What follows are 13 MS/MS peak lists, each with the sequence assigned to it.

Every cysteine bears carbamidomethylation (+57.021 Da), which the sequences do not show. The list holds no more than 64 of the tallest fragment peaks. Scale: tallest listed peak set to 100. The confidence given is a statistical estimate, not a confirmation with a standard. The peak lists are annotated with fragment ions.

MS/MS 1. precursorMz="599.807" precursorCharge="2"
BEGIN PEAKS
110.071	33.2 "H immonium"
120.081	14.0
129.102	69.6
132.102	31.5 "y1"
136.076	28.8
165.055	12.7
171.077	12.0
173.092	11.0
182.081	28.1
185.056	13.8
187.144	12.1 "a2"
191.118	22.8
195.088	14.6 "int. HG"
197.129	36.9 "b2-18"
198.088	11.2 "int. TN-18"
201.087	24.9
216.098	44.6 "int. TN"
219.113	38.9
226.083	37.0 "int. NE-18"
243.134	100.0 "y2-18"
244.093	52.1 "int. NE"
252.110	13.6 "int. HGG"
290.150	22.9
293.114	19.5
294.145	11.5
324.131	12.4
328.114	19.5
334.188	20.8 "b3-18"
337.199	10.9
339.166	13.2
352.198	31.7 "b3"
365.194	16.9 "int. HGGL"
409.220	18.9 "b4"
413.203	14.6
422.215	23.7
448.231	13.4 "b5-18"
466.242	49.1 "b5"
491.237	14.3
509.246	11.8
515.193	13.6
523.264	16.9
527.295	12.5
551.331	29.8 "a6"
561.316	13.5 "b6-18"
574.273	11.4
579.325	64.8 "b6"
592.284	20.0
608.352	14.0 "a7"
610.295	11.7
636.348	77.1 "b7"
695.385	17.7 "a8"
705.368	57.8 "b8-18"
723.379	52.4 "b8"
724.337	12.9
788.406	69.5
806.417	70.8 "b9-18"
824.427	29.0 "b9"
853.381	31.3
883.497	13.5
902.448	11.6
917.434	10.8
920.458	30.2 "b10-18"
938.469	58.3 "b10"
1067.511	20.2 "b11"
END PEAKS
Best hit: LTHGGLGSTNEL
Conf.: very strong, 99%
Elemental formula: C50H83N15O19 | Calculated mass: 1197.5990 Da | Intensity explained: 61%

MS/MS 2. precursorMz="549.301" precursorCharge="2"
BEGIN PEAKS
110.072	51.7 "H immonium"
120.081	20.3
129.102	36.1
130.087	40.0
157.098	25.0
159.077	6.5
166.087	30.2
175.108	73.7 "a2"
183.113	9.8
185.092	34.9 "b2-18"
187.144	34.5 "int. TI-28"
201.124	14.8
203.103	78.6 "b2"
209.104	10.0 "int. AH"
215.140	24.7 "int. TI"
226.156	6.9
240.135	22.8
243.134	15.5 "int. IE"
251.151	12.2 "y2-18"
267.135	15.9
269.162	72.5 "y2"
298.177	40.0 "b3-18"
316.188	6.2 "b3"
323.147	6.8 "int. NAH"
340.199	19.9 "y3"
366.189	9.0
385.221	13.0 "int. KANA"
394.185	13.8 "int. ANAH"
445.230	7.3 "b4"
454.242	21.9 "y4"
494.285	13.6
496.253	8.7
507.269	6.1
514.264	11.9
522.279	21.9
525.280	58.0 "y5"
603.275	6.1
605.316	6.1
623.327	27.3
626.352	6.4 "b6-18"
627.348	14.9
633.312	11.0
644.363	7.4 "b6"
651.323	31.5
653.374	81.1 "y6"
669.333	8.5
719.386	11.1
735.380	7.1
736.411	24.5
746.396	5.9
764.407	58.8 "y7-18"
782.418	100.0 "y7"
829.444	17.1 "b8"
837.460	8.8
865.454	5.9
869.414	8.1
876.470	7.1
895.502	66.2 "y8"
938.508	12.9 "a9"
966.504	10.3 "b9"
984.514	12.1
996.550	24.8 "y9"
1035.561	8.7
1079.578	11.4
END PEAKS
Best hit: TTIEKANAHL
Conf.: very strong, 99%
Elemental formula: C47H80N14O16 | Calculated mass: 1096.5877 Da | Intensity explained: 66%

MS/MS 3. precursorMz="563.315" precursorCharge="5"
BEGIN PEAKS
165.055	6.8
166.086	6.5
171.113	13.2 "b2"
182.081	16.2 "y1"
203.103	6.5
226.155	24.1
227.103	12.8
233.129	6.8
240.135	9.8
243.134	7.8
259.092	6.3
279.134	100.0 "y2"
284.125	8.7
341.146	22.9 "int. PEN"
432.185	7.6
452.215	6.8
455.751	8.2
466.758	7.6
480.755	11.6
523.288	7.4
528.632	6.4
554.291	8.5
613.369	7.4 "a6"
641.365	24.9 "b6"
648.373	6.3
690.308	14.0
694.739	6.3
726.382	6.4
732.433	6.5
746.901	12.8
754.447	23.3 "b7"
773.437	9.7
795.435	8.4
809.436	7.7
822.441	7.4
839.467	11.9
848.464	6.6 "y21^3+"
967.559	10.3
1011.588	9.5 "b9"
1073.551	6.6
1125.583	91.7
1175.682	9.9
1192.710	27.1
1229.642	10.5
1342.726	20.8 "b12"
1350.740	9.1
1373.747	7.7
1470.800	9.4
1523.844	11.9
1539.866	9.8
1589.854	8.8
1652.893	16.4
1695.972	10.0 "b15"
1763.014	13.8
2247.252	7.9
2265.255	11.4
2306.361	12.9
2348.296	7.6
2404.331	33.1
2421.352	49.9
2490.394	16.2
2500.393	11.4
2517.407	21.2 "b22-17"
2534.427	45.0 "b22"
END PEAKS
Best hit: IGVKENLKETTEPKKIEKKPENPY
Conf.: strong, 90%
Elemental formula: C126H210N32O40 | Calculated mass: 2811.5382 Da | Intensity explained: 33%

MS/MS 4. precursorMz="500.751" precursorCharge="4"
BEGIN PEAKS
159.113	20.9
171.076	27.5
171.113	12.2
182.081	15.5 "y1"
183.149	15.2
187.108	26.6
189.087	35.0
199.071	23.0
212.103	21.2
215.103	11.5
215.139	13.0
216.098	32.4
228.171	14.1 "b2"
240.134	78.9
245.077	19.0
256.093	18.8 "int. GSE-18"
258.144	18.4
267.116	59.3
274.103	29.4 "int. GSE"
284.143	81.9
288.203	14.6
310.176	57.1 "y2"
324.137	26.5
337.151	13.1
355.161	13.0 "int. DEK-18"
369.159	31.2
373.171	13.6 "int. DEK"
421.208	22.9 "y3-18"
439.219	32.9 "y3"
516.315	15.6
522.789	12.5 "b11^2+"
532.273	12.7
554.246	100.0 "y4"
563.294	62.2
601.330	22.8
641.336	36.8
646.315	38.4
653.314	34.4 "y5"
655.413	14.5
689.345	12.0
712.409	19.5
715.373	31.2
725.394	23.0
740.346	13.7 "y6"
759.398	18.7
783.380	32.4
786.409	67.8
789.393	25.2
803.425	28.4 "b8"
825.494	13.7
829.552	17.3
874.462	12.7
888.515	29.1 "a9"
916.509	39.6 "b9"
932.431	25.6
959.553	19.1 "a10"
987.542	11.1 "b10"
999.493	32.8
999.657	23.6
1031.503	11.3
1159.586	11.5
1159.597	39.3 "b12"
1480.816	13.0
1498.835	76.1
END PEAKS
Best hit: KVSSKGSEIAGDTSVDEKY
Conf.: very strong, 99%
Elemental formula: C84H138N22O34 | Calculated mass: 1998.9746 Da | Intensity explained: 30%

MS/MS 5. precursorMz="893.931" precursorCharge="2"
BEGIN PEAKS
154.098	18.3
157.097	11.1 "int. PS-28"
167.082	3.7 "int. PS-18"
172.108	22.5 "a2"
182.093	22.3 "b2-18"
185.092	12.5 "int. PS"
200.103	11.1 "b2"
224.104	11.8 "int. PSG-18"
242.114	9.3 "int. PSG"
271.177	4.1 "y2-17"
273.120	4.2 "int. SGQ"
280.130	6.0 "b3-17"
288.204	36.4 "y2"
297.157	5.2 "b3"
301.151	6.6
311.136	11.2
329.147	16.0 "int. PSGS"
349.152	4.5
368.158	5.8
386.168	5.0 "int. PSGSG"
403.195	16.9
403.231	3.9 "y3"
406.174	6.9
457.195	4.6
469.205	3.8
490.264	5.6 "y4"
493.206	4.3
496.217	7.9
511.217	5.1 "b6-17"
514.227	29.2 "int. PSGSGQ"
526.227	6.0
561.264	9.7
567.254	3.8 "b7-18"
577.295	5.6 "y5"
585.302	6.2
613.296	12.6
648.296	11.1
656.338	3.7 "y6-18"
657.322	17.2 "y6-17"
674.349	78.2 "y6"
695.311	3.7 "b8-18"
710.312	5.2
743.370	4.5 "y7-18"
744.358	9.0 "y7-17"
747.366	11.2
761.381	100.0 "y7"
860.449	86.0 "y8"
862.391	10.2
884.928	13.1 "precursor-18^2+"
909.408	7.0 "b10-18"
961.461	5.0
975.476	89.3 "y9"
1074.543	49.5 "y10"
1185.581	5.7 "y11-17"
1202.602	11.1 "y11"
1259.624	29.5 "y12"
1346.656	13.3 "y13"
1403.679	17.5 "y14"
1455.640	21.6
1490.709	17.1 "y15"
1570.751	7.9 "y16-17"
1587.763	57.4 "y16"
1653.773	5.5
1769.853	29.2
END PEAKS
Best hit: QAPSGSGQVDVSPSSDRL
Conf.: very strong, 99%
Elemental formula: C72H119N23O30 | Calculated mass: 1785.8493 Da | Intensity explained: 79%

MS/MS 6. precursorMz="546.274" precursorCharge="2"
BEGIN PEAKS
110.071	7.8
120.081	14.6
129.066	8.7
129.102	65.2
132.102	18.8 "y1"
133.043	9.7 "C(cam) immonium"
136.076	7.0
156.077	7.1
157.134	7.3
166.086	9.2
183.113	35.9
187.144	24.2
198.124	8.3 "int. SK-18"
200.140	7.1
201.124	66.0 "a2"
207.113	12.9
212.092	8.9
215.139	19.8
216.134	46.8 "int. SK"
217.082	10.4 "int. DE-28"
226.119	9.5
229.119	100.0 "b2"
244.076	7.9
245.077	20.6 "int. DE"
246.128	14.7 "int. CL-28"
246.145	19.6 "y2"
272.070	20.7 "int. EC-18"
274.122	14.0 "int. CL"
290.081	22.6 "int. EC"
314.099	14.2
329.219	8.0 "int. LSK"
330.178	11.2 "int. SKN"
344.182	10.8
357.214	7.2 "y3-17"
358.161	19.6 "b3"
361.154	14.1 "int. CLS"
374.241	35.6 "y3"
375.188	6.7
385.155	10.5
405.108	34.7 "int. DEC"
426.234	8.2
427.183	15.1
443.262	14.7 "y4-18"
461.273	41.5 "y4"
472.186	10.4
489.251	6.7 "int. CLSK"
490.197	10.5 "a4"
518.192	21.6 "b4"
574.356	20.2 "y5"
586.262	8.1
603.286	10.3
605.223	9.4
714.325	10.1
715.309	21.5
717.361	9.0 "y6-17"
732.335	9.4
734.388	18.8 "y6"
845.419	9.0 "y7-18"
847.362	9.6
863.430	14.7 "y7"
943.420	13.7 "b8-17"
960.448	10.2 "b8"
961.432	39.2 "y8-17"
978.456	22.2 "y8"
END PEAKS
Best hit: LDECLSKNL
Conf.: very strong, 99%
Elemental formula: C45H78N12O17S | Calculated mass: 1090.5329 Da | Intensity explained: 65%

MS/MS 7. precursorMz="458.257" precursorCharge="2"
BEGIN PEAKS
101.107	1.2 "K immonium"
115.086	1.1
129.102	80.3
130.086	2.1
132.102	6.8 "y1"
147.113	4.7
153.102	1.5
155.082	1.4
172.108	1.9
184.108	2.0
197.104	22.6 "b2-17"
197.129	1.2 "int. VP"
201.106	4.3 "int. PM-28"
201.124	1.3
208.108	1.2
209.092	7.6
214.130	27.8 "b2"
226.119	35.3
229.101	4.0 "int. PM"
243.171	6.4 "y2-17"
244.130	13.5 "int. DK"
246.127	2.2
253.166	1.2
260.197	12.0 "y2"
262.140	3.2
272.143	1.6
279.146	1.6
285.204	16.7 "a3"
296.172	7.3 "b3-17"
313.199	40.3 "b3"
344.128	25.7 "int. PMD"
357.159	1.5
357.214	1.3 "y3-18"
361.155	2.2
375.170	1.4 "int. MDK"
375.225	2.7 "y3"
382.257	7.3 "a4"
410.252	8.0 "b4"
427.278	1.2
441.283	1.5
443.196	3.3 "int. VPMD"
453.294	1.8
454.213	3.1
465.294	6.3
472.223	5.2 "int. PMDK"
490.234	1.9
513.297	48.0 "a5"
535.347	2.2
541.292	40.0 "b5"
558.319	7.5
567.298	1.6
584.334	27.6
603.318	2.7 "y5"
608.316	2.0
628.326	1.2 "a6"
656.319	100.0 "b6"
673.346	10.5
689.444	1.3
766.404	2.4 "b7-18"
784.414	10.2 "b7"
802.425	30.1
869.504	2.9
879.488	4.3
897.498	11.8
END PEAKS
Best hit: GRVPMDKL
Conf.: very strong, 99%
Elemental formula: C39H70N12O11S | Calculated mass: 914.5008 Da | Intensity explained: 61%

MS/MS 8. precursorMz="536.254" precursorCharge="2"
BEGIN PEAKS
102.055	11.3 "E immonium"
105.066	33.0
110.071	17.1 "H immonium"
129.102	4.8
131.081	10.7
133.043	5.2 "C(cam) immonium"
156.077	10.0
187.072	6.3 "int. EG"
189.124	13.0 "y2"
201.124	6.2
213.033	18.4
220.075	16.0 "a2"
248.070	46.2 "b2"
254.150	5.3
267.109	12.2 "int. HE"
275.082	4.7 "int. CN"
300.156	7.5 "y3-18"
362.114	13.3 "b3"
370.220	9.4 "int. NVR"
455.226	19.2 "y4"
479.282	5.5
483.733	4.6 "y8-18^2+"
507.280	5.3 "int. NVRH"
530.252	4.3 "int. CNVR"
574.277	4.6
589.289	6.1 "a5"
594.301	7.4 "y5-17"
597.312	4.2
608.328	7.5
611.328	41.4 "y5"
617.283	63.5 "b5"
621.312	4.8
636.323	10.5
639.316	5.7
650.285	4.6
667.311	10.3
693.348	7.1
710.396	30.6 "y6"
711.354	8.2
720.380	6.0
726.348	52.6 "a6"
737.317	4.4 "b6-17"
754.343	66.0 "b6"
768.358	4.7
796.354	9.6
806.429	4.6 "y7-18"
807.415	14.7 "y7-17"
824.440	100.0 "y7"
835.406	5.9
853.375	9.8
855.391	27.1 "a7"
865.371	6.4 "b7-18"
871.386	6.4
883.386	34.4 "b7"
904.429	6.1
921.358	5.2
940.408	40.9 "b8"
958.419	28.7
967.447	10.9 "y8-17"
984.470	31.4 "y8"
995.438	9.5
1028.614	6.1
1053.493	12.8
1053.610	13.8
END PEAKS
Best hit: SCNVRHEGL
Conf.: very strong, 99%
Elemental formula: C42H70N16O15S | Calculated mass: 1070.4927 Da | Intensity explained: 72%

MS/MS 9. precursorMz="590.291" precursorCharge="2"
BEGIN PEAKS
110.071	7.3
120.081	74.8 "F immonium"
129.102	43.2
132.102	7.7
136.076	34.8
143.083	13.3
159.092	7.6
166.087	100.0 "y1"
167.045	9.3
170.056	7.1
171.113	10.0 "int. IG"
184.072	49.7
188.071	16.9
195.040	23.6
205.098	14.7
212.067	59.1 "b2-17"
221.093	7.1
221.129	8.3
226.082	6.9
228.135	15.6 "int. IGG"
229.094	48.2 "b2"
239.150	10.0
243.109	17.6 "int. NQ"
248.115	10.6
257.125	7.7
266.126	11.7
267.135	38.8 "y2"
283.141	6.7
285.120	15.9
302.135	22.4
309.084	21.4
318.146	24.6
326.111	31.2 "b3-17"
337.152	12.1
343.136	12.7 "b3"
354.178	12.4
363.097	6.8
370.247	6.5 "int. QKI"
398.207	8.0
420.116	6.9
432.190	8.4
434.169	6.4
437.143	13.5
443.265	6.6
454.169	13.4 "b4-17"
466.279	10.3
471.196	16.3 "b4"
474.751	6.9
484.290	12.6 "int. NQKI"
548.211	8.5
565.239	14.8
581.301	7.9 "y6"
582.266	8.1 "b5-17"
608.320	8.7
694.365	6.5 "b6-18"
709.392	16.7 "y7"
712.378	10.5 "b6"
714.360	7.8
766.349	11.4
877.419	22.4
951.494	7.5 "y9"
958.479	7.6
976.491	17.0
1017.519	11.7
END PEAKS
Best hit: NNNQKIGGSTF
Conf.: very strong, 99%
Elemental formula: C49H78N16O18 | Calculated mass: 1178.5680 Da | Intensity explained: 46%

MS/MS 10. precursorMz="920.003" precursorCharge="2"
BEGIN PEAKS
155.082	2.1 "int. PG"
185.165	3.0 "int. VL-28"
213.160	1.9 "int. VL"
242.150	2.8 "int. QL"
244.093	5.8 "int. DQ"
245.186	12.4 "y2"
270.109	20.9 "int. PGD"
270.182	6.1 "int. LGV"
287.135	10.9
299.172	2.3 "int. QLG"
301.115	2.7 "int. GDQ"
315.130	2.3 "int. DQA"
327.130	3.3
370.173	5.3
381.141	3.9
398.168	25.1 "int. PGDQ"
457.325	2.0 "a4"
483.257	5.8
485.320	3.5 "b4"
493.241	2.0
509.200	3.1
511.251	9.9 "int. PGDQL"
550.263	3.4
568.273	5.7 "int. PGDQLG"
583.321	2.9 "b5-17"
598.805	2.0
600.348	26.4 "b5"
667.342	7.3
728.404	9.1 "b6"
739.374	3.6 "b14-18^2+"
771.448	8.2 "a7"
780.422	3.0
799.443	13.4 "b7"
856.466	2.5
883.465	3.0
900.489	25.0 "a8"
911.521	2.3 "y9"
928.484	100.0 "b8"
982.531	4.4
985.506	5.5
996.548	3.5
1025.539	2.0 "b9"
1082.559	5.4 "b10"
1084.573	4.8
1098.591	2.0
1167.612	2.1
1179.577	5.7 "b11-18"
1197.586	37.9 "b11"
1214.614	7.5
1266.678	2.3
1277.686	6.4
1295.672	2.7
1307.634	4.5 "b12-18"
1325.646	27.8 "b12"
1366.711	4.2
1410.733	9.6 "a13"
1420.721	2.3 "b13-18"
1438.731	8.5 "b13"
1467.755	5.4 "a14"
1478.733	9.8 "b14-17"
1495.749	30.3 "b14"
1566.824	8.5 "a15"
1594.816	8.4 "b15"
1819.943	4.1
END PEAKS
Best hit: RKTVDQAEPGDQLGVLL
Conf.: very strong, 99%
Elemental formula: C79H135N23O27 | Calculated mass: 1837.9898 Da | Intensity explained: 82%

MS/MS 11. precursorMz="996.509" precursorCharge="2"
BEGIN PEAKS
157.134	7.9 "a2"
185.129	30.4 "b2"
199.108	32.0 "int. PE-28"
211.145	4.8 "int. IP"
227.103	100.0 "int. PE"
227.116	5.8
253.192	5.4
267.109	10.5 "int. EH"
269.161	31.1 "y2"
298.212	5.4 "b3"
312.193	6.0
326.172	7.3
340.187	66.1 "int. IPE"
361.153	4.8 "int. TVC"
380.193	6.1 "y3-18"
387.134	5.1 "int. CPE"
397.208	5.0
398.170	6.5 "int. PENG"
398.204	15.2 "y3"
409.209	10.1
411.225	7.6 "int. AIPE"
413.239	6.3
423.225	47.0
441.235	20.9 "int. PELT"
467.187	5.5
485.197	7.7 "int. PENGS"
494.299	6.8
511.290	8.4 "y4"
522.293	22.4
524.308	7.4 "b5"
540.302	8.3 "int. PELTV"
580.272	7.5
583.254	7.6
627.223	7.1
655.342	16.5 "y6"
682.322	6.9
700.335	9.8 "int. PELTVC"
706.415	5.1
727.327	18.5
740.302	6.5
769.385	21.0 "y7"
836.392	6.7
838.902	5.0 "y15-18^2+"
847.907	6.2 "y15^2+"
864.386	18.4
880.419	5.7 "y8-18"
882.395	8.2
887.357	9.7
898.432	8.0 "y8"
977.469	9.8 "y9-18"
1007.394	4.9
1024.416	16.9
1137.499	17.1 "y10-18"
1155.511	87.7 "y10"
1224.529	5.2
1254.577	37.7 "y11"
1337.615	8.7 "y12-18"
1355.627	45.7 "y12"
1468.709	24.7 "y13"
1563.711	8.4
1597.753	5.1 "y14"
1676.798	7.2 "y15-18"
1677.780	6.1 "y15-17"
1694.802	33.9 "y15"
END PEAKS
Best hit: LAIPELTVCPENGSIEHL
Conf.: very strong, 99%
Elemental formula: C87H142N22O29S | Calculated mass: 1991.0034 Da | Intensity explained: 74%

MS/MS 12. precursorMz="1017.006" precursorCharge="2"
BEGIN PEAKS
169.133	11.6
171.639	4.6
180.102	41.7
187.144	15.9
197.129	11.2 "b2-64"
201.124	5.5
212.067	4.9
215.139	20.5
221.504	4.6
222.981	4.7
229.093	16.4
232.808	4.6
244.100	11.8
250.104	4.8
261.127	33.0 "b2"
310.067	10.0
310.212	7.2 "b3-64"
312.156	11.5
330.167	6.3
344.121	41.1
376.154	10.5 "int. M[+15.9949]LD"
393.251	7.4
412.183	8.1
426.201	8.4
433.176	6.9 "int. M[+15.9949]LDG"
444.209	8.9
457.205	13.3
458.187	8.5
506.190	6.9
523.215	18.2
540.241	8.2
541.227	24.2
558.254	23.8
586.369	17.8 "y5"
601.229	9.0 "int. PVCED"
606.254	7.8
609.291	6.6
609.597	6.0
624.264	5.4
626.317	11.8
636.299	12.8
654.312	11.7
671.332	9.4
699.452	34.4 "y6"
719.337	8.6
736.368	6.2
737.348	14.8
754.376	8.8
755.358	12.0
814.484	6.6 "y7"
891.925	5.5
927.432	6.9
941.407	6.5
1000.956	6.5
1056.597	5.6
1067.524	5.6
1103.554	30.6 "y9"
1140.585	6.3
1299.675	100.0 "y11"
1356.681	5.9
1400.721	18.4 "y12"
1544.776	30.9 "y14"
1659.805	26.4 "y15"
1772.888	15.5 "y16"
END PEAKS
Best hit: LM[+15.9949]LDGSTPVCEDIGRQLL
Conf.: very strong, 99%
Elemental formula: C85H145N23O30S2 | Calculated mass: 2031.9969 Da | Intensity explained: 40%

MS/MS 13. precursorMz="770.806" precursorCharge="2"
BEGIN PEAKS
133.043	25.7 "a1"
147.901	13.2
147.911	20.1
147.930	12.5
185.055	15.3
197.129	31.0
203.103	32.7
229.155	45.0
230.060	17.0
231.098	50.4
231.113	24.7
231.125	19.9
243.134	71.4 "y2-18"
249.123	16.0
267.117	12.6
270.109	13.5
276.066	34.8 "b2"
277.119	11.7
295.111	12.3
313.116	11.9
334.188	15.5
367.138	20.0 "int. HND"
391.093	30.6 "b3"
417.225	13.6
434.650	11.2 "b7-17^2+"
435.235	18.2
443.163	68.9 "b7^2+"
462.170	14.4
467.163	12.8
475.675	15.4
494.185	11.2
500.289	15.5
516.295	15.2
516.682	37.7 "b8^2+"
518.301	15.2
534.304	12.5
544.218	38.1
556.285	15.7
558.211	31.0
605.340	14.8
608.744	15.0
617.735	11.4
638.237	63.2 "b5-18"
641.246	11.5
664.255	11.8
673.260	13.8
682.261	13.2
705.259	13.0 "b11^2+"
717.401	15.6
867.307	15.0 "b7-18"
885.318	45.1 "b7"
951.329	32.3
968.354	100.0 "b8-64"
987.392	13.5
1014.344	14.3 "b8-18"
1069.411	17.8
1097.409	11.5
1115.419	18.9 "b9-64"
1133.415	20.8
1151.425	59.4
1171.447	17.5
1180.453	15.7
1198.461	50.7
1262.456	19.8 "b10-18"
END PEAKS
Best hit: CDDKHNDM[+15.9949]FTEL
Conf.: strong, 90%
Elemental formula: C62H93N17O25S2 | Calculated mass: 1539.5970 Da | Intensity explained: 38%

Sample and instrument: Sample: Caenorhabditis elegans. The study asks whether the disordered C-terminal domain of the synaptonemal complex protein SYP-4 carries phosphorylation sites that regulate meiotic crossovers in C. elegans. HA-tagged SYP-4 was immunoprecipitated from meiotic nuclei of synchronised young adults (three biological replicates; two trypsin-digested, one chymotrypsin-digested) and analysed for phosphosites. There are no treatment or genotype comparisons. The peptides come from proteins digested with chymotrypsin.